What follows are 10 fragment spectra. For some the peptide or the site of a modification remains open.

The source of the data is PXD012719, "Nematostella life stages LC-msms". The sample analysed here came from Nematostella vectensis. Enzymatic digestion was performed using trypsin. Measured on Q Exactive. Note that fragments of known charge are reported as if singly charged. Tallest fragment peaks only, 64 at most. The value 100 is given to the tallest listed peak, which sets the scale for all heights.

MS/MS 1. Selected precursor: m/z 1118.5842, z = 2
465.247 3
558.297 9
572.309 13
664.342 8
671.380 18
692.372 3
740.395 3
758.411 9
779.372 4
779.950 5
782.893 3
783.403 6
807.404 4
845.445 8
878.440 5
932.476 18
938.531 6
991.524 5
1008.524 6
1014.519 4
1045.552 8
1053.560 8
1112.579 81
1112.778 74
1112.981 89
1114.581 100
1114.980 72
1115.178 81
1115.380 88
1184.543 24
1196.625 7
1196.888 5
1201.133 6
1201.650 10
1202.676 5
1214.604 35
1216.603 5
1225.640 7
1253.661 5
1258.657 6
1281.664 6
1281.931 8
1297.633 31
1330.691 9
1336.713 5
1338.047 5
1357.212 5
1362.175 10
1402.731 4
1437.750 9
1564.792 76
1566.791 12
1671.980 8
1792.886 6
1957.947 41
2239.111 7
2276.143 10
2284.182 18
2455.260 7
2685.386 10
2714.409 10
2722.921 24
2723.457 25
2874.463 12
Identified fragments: b5 = 558.30 | b6 = 671.38 | y16^2 = 782.89 | b9 = 938.53 | y12 = 1184.54 | y13 = 1297.63 | y16 = 1564.79 | y18 = 1792.89
Putative peptide: MVLVDLPGIIGTTTTGMAESTK with an M+1 precursor (confidence 0.45)

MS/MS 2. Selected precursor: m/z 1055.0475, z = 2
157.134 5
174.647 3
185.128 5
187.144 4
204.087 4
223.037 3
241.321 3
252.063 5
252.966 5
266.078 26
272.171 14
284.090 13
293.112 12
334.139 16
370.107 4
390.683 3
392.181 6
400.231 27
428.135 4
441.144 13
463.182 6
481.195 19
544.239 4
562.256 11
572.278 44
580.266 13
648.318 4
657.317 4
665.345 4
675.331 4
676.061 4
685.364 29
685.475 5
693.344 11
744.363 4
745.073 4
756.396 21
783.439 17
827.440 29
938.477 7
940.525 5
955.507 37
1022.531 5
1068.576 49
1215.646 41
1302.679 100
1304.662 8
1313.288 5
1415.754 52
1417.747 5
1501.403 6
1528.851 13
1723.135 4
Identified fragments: int AI-CO = 157.13 | int AI = 185.13 | y2 = 272.17 | int YE = 293.11 | b3-H2O = 334.14 | int YEV = 392.18 | y3 = 400.23 | b4-H2O = 463.18 | b4 = 481.20 | b5-H2O = 562.26 | y5 = 572.28 | b5 = 580.27 | b6-H2O = 675.33 | y6 = 685.36 | b6 = 693.34 | y7 = 756.40 | y8 = 827.44 | y9-NH3 = 938.48 | y9 = 955.51 | b9-H2O = 1022.53 | y10 = 1068.58 | y11 = 1215.65 | y12 = 1302.68 | y13 = 1415.75 | y14 = 1528.85
Putative peptide: STYEVLLSFIQAAIGDQPR with an M+1 precursor (confidence 0.90)

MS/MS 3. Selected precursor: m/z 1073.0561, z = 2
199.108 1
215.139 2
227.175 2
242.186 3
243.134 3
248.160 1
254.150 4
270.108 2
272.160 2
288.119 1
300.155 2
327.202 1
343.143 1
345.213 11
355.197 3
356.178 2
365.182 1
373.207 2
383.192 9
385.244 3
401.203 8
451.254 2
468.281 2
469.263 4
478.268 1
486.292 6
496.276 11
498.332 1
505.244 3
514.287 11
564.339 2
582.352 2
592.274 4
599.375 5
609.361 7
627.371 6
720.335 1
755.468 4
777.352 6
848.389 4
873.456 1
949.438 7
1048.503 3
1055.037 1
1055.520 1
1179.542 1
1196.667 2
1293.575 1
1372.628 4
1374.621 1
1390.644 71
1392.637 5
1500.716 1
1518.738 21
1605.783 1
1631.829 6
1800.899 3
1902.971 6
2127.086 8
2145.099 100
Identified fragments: int PT = 199.11 | a2 = 215.14 | int LL = 227.18 | int LK = 242.19 | b2 = 243.13 | y2 = 248.16 | int EGT-H2O = 270.11 | a3 = 272.16 | int EGT = 288.12 | b3 = 300.16 | y3-H2O = 327.20 | int PNM = 343.14 | y3 = 345.21 | a4 = 373.21 | b4-H2O = 383.19 | int GTLL = 385.24 | b4 = 401.20 | a5 = 486.29 | b5-H2O = 496.28 | y4 = 505.24 | b5 = 514.29 | y5 = 592.27 | a6 = 599.38 | b6-H2O = 609.36 | b6 = 627.37 | y6 = 720.34 | b7 = 755.47 | y7 = 777.35 | y8 = 848.39 | y9 = 949.44 | y10 = 1048.50 | y11 = 1179.54 | b11 = 1196.67 | y13-H2O = 1372.63 | y13 = 1390.64 | y14-H2O = 1500.72 | y14 = 1518.74 | y15 = 1631.83 | b17 = 1800.90 | y18 = 1902.97 | parent = 2145.10
Putative peptide: LEGTLLKPNMVTAGQSC[Carbamidomethyl]PTK (confidence 0.99)

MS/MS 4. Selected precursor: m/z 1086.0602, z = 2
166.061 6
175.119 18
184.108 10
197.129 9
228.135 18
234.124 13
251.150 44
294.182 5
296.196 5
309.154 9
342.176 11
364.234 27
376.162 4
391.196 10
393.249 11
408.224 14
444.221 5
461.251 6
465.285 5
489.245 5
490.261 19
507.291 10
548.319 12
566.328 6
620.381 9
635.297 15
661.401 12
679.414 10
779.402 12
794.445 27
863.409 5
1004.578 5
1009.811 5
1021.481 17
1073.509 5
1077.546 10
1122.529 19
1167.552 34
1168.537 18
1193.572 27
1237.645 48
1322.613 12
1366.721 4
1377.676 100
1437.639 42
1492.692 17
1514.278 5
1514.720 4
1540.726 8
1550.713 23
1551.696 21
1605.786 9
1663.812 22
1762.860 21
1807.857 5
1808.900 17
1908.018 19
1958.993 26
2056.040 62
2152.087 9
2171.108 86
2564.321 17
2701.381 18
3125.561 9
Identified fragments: y1 = 175.12 | a2 = 184.11 | int PPV = 294.18 | int PVV = 296.20 | b3 = 309.15 | b4-NH3 = 391.20 | int PPVV = 393.25 | b4 = 408.22 | b5-NH3 = 490.26 | b5 = 507.29 | b6 = 620.38 | y5 = 635.30 | y7 = 863.41 | y9 = 1021.48 | y10 = 1122.53 | y11 = 1193.57 | y12 = 1322.61 | y13 = 1437.64 | y14 = 1550.71 | y15 = 1663.81 | y16 = 1762.86 | y18 = 1958.99 | y19 = 2056.04
Putative peptide: NPPVVLLDEATSALDTETER with an M+1 precursor (confidence 0.90)

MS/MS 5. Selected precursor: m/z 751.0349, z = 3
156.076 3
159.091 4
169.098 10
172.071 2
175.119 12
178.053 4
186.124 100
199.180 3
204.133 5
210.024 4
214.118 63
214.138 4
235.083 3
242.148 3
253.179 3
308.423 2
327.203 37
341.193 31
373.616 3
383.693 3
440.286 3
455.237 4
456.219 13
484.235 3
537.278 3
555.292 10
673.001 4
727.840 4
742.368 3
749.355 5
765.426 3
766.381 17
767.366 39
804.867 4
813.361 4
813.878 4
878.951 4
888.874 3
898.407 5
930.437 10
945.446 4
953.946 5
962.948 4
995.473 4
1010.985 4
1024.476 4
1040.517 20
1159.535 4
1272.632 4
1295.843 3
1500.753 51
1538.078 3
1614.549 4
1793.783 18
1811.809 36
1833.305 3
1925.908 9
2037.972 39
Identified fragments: immonium W = 159.09 | int GN = 172.07 | a2 = 186.12 | y2 = 204.13 | b2 = 214.12 | b3 = 327.20 | y3 = 341.19 | b4 = 440.29 | y4 = 456.22 | y5 = 555.29 | y13^2 = 727.84 | y7-H2O = 749.36 | y7 = 767.37 | y15^2 = 813.36 | y8 = 930.44 | y17-H2O^2 = 953.95 | y17^2 = 962.95 | y18-NH3^2 = 1010.99 | b18^2 = 1024.48 | y10 = 1159.54 | y16-H2O = 1793.78 | y16 = 1811.81 | y18 = 2037.97
Putative peptide: NVIIWGNHSATQYPDVN[Deamidated]HGK (confidence 0.98)

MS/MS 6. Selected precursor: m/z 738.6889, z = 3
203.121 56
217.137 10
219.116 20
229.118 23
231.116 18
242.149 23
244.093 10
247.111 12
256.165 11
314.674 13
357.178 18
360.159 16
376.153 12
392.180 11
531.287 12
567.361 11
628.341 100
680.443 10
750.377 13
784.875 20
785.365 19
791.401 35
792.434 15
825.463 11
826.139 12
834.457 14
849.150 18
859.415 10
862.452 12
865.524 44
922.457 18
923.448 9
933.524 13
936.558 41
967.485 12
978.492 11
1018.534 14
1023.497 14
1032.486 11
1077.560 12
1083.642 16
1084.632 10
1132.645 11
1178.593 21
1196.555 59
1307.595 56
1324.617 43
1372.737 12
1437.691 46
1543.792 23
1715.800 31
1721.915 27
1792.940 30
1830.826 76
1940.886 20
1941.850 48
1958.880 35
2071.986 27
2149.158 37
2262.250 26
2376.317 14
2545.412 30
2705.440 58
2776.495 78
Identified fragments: b2 = 256.17 | int IQD = 357.18 | y16^2 = 784.88 | y10 = 967.49 | y13 = 1196.56 | y14-NH3 = 1307.60 | y14 = 1324.62 | y15 = 1437.69 | y17 = 1715.80 | y18 = 1830.83 | y19-H2O = 1940.89 | y19-NH3 = 1941.85 | y19 = 1958.88 | y20 = 2071.99
Putative peptide: [Carbamyl]-VIQDFMIQGGDFTKGDGTGGK (confidence 0.25)

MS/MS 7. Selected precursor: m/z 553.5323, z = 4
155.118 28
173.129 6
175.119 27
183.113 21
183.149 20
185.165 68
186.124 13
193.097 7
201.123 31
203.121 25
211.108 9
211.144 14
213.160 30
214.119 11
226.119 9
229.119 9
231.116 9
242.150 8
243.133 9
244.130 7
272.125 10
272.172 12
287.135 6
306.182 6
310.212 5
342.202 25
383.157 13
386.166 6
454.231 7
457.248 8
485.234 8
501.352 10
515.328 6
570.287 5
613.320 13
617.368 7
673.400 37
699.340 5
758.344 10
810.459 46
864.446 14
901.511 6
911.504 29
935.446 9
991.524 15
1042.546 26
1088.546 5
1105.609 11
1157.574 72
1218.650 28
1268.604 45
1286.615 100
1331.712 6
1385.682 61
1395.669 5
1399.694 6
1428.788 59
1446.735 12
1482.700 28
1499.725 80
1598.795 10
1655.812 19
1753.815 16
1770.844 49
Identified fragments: y1 = 175.12 | a2 = 185.17 | int VN-CO = 186.12 | int EV-CO = 201.12 | int EV-H2O = 211.11 | b2 = 213.16 | int VN = 214.12 | int EV = 229.12 | int IE = 243.13 | int VN[Deamidated]G = 272.13 | b3 = 342.20 | int N[Deamidated]GVN = 386.17 | y4 = 501.35 | y10-H2O^2 = 570.29 | b6 = 613.32 | y6 = 673.40 | y7 = 810.46 | y8 = 911.50 | y9 = 1042.55 | y10 = 1157.57 | y11-H2O = 1268.60 | y11 = 1286.62 | y12 = 1385.68 | y13-NH3 = 1482.70 | y13 = 1499.73 | y14 = 1598.80 | y15 = 1655.81 | y16-NH3 = 1753.82 | y16 = 1770.84
Putative peptide: VIEVN[Deamidated]GVNVEDMTHGDVVKR (confidence 0.95)

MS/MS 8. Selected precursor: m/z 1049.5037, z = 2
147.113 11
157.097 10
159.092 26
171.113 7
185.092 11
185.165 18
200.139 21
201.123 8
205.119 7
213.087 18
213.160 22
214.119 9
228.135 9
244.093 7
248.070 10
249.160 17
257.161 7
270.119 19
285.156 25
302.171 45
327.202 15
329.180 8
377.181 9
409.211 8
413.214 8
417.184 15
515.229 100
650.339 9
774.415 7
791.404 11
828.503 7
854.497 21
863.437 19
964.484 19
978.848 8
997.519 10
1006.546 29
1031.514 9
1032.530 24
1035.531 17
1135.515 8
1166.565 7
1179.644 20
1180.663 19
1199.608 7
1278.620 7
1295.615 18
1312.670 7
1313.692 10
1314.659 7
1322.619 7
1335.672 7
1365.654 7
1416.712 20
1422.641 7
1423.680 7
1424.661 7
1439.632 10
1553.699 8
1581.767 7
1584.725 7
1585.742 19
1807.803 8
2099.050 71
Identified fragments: y1 = 147.11 | b2 = 171.11 | y6 = 650.34 | y9 = 863.44 | y10 = 964.48 | y11 = 1035.53 | y12 = 1166.57 | y13 = 1295.62 | y14 = 1423.68
Putative peptide: VALDFEQEMATAAASSSLEK (confidence 0.90)

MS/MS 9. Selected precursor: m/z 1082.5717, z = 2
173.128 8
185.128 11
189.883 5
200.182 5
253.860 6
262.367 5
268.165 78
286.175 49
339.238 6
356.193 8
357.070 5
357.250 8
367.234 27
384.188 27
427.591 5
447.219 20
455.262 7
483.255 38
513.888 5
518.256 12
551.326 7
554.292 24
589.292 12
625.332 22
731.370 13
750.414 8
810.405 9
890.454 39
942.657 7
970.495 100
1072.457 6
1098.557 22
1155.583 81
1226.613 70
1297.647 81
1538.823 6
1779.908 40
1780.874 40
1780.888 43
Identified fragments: b2 = 185.13 | b3-H2O = 268.17 | b3 = 286.18 | b4-H2O = 367.23 | int PTGGA = 384.19 | int PTGGAV = 483.26 | y6 = 518.26 | y7 = 589.29 | y9 = 731.37 | b9-H2O = 750.41 | y23^2 = 890.45 | y12 = 970.50 | y14 = 1098.56 | y15 = 1155.58 | y16 = 1226.61 | y17 = 1297.65 | y23 = 1779.91
Putative peptide: LATVPTGGAVAAGGAPAAAAAGGDAKA (confidence 0.90)

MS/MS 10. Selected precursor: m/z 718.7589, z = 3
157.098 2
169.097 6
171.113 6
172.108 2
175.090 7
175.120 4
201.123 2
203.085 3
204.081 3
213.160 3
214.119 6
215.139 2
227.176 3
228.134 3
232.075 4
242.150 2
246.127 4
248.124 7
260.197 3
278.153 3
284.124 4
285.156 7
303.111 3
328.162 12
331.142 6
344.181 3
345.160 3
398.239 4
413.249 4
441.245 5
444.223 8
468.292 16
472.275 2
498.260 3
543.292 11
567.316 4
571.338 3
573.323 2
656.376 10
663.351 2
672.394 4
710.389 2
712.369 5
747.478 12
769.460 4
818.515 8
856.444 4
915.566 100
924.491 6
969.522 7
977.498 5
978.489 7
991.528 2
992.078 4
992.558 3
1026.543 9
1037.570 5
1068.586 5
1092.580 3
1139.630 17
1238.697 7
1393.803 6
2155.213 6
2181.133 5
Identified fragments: int VG = 157.10 | int PA = 169.10 | b2 = 171.11 | int LV = 213.16 | int IT = 215.14 | int LL = 227.18 | b3 = 228.13 | y2 = 260.20 | int GPE = 284.12 | int EIT = 344.18 | int PAFQ = 444.22 | int EITK = 472.28 | int PAFQV = 543.29 | b6 = 567.32 | int PAFQVL = 656.38 | y6 = 747.48 | y7 = 818.52 | y8 = 915.57 | y18^2 = 992.08 | b10 = 1026.54 | b11 = 1139.63 | b12 = 1238.70
Putative peptide: AVGPEITKTELVPAFQVLLK with an M+1 precursor (confidence 0.90)